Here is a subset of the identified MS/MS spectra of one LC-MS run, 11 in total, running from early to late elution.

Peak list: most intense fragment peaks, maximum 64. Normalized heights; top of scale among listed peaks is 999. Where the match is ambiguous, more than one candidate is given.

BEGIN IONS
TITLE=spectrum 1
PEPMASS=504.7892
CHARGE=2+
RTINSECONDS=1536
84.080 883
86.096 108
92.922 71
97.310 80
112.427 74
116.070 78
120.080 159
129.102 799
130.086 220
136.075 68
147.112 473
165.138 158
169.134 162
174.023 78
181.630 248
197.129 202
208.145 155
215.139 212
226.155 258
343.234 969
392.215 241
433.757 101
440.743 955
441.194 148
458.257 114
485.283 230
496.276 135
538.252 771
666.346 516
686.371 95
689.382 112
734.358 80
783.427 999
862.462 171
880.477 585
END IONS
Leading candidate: KPPLDDPVK (0.99)
Modifications: none; Chemical formula: C46H77N11O14; Error: -1.3 ppm; Intensity explained: 84%; Protein's organism: Arabidopsis thaliana; Order not fixed by the main ion series: L4-D5, P7-V8
Fragment assignments:
84.080: Imm-K-NH3
86.096: Imm-L/I
129.102: y(1)-H2O
130.086: y(1)-NH3
147.112: y(1)
169.134: int(PV-CO)
197.129: int(PV)
208.145: b(2)-H2O
226.155: b(2)
343.234: y(3)
392.215: y(7) 2+
440.743: y(8) 2+
441.194: int(PLDD)
458.257: y(4)
496.276: precursor-NH3 2+
538.252: int(PPLDD)
666.346: b(6)
686.371: y(6)
783.427: y(7)
862.462: b(8)
880.477: y(8)

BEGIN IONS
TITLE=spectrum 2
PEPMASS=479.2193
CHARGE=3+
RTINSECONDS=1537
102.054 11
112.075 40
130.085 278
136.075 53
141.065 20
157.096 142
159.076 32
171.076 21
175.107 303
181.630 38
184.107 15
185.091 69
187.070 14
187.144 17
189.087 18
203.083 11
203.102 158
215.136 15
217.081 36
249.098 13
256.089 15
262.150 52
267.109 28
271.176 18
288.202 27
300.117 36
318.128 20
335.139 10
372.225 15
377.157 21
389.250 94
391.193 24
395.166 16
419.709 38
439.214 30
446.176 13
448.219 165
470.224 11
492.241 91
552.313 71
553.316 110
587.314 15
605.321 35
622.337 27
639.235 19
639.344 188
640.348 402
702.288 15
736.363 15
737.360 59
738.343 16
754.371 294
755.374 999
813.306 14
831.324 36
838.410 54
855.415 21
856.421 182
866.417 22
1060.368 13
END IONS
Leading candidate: EHQSYGELTESR (0.90)
Modifications: none; Chemical formula: C59H90N18O24; Error: -1.0 ppm; Intensity explained: 9%; Order not fixed by the main ion series: E1-H2, S4-G6, S11-R12
Fragment assignments:
102.054: a(1)
136.075: Imm-Y
249.098: b(2)-H2O
262.150: y(2)
267.109: b(2)
377.157: b(3)-H2O
391.193: y(3)
395.166: b(3)
492.241: y(4)
587.314: y(5)-H2O
605.321: y(5)
702.288: b(6)
813.306: b(7)-H2O
831.324: b(7)
Looks chimeric with: TTDSYTLR [z=2] - b(2) 203.102, y(2) 288.202, b(3) 318.128, y(3) 389.250, y(4) 552.313, y(5) 639.344, y(6) 754.371, y(7) 855.415

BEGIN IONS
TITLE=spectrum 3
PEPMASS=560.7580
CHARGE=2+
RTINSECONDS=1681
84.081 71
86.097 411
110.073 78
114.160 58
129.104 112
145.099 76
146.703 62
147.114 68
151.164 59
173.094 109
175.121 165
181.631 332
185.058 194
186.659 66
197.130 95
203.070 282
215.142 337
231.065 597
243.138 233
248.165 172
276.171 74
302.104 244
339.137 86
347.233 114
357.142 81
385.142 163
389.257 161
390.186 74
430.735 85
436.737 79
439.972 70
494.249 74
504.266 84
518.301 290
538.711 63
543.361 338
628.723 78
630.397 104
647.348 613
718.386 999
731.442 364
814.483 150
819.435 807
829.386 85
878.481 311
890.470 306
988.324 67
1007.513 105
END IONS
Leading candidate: DDATAEEITR (0.99)
Modifications: none; Chemical formula: C44H73N13O21; Error: -2.6 ppm; Intensity explained: 61%; Order not fixed by the main ion series: none
Fragment assignments:
86.097: Imm-L/I
145.099: int(AT-CO)
173.094: int(AT)
175.121: y(1)
197.130: int(IT-H2O)
203.070: a(2)
215.142: int(IT)
231.065: b(2)
276.171: y(2)
302.104: b(3)
385.142: b(4)-H2O
389.257: y(3)
436.737: y(8)-H2O 2+
494.249: y(9)-H2O 2+
518.301: y(4)
647.348: y(5)
718.386: y(6)
819.435: y(7)
890.470: y(8)
Looks chimeric with: IEM[+15.9949]TSPVVTK [z=2] - y(1) 147.114, b(2) 243.138, y(2) 248.165, y(3) 347.233, y(5) 543.361, y(6) 630.397, y(7) 731.442, y(8) 878.481

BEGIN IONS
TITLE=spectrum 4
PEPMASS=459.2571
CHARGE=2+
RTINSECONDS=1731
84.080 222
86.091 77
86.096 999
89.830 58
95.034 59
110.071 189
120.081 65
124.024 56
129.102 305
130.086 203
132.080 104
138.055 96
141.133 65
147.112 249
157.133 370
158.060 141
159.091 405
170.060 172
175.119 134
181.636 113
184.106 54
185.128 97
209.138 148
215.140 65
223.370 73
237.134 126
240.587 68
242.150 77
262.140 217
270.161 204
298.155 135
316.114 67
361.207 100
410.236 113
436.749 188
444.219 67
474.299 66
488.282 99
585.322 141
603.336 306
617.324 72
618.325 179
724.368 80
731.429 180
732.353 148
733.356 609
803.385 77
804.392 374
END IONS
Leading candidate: WKELVDK (0.99)
Modifications: none; Chemical formula: C43H68N10O12; Error: -2.4 ppm; Intensity explained: 44%; Order not fixed by the main ion series: none
Fragment assignments:
84.080: Imm-K-NH3
86.096: Imm-L/I
129.102: y(1)-H2O
130.086: y(1)-NH3
147.112: y(1)
159.091: Imm-W
262.140: y(2)
298.155: b(2)-NH3
361.207: y(3)
444.219: b(3)
474.299: y(4)
585.322: y(5)-H2O
603.336: y(5)
731.429: y(6)
Looks chimeric with: LADEALER [z=2] - y(1) 175.119, b(2) 185.128, y(4) 488.282, y(5) 617.324, y(6) 732.353, y(7) 803.385

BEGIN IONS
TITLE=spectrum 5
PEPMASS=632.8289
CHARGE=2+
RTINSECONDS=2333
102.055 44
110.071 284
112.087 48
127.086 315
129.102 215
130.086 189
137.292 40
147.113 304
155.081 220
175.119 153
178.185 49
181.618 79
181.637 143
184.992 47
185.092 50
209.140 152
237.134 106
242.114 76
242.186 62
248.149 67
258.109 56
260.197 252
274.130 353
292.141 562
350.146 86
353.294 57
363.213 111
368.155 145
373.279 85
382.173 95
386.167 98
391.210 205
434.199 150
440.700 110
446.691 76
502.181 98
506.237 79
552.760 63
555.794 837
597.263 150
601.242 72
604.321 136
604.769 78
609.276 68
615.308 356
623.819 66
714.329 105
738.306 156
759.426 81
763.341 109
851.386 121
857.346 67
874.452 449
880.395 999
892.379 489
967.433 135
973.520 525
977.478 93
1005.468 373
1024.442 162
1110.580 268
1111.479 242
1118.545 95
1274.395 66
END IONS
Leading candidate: GPHVDEQELIK (0.99)
Modifications: none; Chemical formula: C55H89N15O19; Error: -2.1 ppm; Intensity explained: 63%; Protein's organism: Arabidopsis thaliana; Order not fixed by the main ion series: E6-Q7
Fragment assignments:
102.055: Imm-E
110.071: Imm-H
127.086: a(2)
129.102: y(1)-H2O
130.086: y(1)-NH3
147.113: y(1)
155.081: b(2)
209.140: int(HV-CO)
237.134: int(HV)
242.186: y(2)-H2O
258.109: int(EQ)
260.197: y(2)
274.130: b(3)-H2O
292.141: b(3)
363.213: a(4)
373.279: y(3)
382.173: b(7) 2+
391.210: b(4)
446.691: b(8) 2+
502.181: int(DEQE)
506.237: b(5)
555.794: y(9) 2+
604.321: y(10) 2+
623.819: precursor-H2O 2+
759.426: y(6)
763.341: b(7)
874.452: y(7)
892.379: b(8)
973.520: y(8)
1005.468: b(9)
1110.580: y(9)
1118.545: b(10)
Looks chimeric with: GPSGSPWYGSDR [z=2] - y(1) 175.119, b(3) 242.114, b(5) 386.167, y(4) 434.199, y(5) 597.263, y(7) 880.395, y(8) 967.433, y(10) 1111.479

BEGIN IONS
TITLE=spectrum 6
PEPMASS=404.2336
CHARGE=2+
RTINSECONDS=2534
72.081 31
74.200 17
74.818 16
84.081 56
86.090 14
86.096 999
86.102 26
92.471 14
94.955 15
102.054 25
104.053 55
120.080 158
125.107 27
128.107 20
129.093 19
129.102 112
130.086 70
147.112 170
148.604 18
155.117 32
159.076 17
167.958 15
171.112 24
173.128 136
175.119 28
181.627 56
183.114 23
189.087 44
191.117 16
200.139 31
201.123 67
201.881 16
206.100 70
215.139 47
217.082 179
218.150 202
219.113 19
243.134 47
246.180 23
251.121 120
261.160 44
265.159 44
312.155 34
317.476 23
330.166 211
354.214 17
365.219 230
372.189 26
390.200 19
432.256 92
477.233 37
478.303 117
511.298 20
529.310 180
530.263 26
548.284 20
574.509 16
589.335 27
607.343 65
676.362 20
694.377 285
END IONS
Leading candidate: LSEIFAK (0.99)
Modifications: none; Chemical formula: C38H62N8O11; Error: -1.4 ppm; Intensity explained: 76%; Order not fixed by the main ion series: none
Fragment assignments:
84.081: Imm-K-NH3
86.096: Imm-L/I
102.054: Imm-E
120.080: Imm-F
129.102: y(1)-H2O
130.086: y(1)-NH3
147.112: y(1)
173.128: a(2)
183.114: b(2)-H2O
189.087: int(SE-CO)
191.117: int(FA-CO)
200.139: y(2)-H2O
201.123: b(2)
215.139: int(EI-CO)
217.082: int(SE)
218.150: y(2)
219.113: int(FA)
243.134: int(EI)
261.160: int(IF)
312.155: b(3)-H2O
330.166: b(3)
365.219: y(3)
372.189: int(EIF-H2O)
390.200: int(EIF)
477.233: int(SEIF)
478.303: y(4)
589.335: y(5)-H2O
607.343: y(5)
676.362: y(6)-H2O
694.377: y(6)

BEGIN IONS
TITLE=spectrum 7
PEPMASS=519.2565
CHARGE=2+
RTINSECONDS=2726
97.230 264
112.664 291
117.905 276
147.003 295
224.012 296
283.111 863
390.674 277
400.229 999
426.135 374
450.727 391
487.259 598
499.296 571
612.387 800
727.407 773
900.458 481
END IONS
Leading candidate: M[+15.9949]YDLVAGPR (0.99)
Modifications: oxidation on M1; Chemical formula: C45H72N12O14S; Error: -2.6 ppm; Intensity explained: 66%; Protein's organism: Arabidopsis thaliana; Order not fixed by the main ion series: M1-Y2, A6-R9
Fragment assignments:
283.111: a(2)
400.229: y(4)
426.135: b(3)
487.259: precursor-CH4SO 2+
499.296: y(5)
612.387: y(6)
727.407: y(7)

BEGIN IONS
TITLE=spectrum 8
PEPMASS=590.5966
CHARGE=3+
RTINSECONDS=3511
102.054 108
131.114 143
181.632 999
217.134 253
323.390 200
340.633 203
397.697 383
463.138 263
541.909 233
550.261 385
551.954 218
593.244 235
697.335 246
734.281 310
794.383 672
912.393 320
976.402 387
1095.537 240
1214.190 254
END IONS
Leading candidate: GERM[+15.9949]EDLEPFYPDR (0.90)
Modifications: oxidation on M4; Chemical formula: C76H112N20O27S; Error: -2.6 ppm; Intensity explained: 41%; Order not fixed by the main ion series: G1-D6, L7-E8, Y11-R14
Fragment assignments:
102.054: Imm-E
397.697: y(6) 2+
550.261: y(4)
697.335: y(5)
734.281: b(6)
794.383: y(6)
976.402: b(8)

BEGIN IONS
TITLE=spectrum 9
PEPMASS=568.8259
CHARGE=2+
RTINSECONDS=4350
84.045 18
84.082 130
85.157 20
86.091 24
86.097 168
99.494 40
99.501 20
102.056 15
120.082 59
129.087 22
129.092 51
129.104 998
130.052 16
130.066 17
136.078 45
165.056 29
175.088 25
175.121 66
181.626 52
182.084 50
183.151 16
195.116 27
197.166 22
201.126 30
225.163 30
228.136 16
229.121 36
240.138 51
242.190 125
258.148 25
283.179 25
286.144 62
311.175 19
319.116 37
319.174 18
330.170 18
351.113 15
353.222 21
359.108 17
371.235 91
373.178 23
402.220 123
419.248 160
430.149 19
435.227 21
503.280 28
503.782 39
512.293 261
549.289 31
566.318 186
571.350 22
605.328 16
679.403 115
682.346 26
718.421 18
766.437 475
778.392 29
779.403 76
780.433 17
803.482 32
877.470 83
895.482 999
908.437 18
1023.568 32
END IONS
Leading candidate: LKESLFPFR (0.99)
Modifications: none; Chemical formula: C55H85N13O13; Error: -1.5 ppm; Intensity explained: 63%; Order not fixed by the main ion series: P7-F8
Fragment assignments:
84.045: Imm-E-H2O
84.082: Imm-K-NH3
86.097: Imm-L/I
102.056: Imm-E
120.082: Imm-F
175.121: y(1)
201.126: int(SL)
225.163: b(2)-NH3
240.138: int(KE-H2O)
242.190: b(2)
258.148: int(KE)
330.170: int(ESL)
353.222: b(3)-H2O
371.235: b(3)
402.220: y(3)-NH3
419.248: y(3)
503.782: y(8)-NH3 2+
512.293: y(8) 2+
549.289: y(4)-NH3
566.318: y(4)
571.350: b(5)
679.403: y(5)
718.421: b(6)
766.437: y(6)
877.470: y(7)-H2O
895.482: y(7)
1023.568: y(8)

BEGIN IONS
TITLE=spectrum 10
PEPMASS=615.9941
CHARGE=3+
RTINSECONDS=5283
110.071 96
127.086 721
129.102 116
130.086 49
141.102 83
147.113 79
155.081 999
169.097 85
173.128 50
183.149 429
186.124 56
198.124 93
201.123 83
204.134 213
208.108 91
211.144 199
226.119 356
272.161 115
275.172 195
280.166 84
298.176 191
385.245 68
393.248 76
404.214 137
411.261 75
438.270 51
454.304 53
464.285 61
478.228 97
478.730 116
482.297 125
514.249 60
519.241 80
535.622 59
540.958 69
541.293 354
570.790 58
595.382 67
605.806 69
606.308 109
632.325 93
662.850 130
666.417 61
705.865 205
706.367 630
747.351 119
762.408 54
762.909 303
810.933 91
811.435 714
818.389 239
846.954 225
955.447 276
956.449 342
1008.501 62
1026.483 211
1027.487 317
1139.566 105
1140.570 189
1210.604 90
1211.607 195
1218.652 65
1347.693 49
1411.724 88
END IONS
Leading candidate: GPAPLSLALAHADIDEAGK (0.99)
Modifications: none; Chemical formula: C81H132N22O27; Error: -1.5 ppm; Intensity explained: 61%; Order not fixed by the main ion series: G1-P2, S6-L7
Fragment assignments:
110.071: Imm-H
127.086: a(2)
129.102: y(1)-H2O
130.086: y(1)-NH3
141.102: int(PA-CO)
147.113: y(1)
155.081: b(2)
169.097: int(PA)
173.128: int(LS-CO)
183.149: int(PL-CO)
186.124: y(2)-H2O
198.124: a(3)
201.123: int(LS)
204.134: y(2)
208.108: b(3)-H2O
211.144: int(PL)
226.119: b(3)
272.161: int(SLA)
275.172: y(3)
280.166: int(PLS-H2O)
298.176: int(PLS)
385.245: int(LSLA)
404.214: y(4)
411.261: int(PLSL)
478.228: y(9) 2+
478.730: y(9) 2+ isotope
482.297: int(PLSLA)
519.241: y(5)
540.958: y(16) 3+
595.382: int(PLSLAL)
605.806: y(12) 2+
632.325: y(6)
705.865: y(14) 2+
747.351: y(7)
762.408: y(15) 2+
810.933: y(16) 2+
818.389: y(8)
955.447: y(9)
1026.483: y(10)
1139.566: y(11)
1210.604: y(12)

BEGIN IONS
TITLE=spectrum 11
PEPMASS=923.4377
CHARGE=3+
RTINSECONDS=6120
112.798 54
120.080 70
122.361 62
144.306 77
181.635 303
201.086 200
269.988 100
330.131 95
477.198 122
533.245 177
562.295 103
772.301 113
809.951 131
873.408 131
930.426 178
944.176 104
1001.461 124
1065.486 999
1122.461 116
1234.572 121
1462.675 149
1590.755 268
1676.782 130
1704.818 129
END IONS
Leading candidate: AEEFLPERFDIDGAIPNETNTDFK (0.90)
Modifications: none; Chemical formula: C123H182N30O43; Error: -2.3 ppm; Intensity explained: 54%; Order not fixed by the main ion series: A1-E2, L5-D10, I11-D12, G13-A14, P16-K24
Fragment assignments:
120.080: Imm-F
201.086: b(2)
330.131: b(3)
477.198: b(4)
533.245: y(9) 2+
1065.486: y(9)
1234.572: b(10)
1462.675: b(12)
1590.755: b(14)

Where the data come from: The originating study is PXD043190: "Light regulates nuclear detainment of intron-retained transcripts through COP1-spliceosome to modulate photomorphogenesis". The origin of the sample is Arabidopsis thaliana. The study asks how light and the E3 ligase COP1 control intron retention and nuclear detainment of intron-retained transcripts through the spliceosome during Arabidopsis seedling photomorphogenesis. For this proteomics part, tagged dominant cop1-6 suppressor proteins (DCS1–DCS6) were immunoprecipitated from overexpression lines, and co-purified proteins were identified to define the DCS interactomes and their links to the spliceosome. Sample conditions: genotype: DCS2 overexpression (YFP tag); treatment: immunoprecipitation bait DCS2 (YFP tag). The proteins underwent trypsin digestion. Peptides were fragmented with HCD and the spectra were recorded on Orbitrap Fusion.